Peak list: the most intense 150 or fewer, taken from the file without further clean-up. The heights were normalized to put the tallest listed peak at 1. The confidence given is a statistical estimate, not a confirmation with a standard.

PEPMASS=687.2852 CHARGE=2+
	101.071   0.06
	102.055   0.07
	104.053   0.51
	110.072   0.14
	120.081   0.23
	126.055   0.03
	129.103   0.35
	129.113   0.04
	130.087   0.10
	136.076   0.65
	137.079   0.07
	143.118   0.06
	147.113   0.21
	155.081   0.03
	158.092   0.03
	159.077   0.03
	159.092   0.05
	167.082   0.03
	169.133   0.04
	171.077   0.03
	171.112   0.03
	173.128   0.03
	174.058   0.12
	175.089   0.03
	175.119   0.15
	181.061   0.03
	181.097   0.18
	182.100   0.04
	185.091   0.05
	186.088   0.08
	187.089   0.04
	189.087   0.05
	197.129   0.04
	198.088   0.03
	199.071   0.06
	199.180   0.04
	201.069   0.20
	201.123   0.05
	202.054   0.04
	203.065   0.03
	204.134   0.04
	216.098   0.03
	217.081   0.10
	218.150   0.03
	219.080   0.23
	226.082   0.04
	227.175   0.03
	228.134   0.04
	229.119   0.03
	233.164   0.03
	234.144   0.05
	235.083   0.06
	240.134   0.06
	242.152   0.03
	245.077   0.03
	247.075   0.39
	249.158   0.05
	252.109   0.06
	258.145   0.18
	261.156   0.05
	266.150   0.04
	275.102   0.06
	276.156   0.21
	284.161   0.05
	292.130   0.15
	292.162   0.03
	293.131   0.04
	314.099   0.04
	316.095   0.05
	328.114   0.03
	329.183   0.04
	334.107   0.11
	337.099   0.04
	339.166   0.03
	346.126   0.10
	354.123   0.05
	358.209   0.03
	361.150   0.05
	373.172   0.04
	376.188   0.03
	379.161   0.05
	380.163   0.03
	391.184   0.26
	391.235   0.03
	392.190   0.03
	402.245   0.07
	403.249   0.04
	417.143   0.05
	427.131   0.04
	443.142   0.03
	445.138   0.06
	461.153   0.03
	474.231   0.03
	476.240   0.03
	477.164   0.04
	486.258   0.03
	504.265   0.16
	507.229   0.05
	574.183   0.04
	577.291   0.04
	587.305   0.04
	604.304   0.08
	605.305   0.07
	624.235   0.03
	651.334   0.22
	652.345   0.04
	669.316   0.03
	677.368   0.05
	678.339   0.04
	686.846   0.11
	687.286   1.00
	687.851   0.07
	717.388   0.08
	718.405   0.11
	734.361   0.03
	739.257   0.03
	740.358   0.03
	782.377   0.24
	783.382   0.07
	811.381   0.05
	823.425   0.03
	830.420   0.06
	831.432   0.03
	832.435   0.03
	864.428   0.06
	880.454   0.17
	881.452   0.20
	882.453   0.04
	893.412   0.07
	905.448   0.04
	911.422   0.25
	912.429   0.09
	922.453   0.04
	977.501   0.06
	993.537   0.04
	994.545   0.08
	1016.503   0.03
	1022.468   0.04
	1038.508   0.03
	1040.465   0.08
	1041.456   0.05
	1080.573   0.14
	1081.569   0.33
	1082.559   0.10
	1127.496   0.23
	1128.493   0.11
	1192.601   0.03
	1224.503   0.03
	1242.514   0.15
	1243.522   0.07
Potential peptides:
1. MDSEEMFIDEK: 99%
Formula: C57H88N12O23S2
Monoisotopic mass: 1372.5527 Da
Mass error: +2.3 ppm
Intensity explained: 50%
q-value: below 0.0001
Precursor neutral mass: 1372.556 Da
Fragment assignments:
102.06,E immonium
104.05,M immonium
120.08,F immonium
129.10,y1-H2O
130.09,y1-NH3
147.11,y1
189.09,int. SE-CO
199.07,int. SE-H2O
201.12,int. ID-CO
203.07,int. DS
217.08,int. SE
219.08,a2
229.12,int. ID
245.08,int. DE
247.08,b2
258.15,y2-H2O
276.16,y2
316.10,b3-H2O
328.11,int. SEE-H2O
334.11,b3
346.13,int. SEE
373.17,y3-H2O
376.19,int. FID
391.18,y3
392.19,y3 isotope
445.14,b4-H2O
461.15,int. DSEE
477.16,int. SEEM
486.26,y4-H2O
504.27,y4
507.23,int. MFID
574.18,b5-H2O
651.33,y5
687.29,precursor 2+
782.38,y6
783.38,y6 isotope
893.41,y7-H2O
911.42,y7
912.43,y7 isotope
1040.47,y8
1127.50,y9
1128.49,y9 isotope
1224.50,y10-H2O
1242.51,y10
1243.52,y10 isotope

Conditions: Sample organism: Maribacter sp. MAR_2009_72. Sample conditions: strain: MAR_2009_72 (DSM 29384); material: cells; medium: HaHa_100V with 0.3 g/L casamino acids; treatment: galactose; dose: 2 g/L; time: harvest at OD600 0.25. Digestion protease: trypsin. Acquisition details: instrument Q Exactive HF, fragmentation HCD.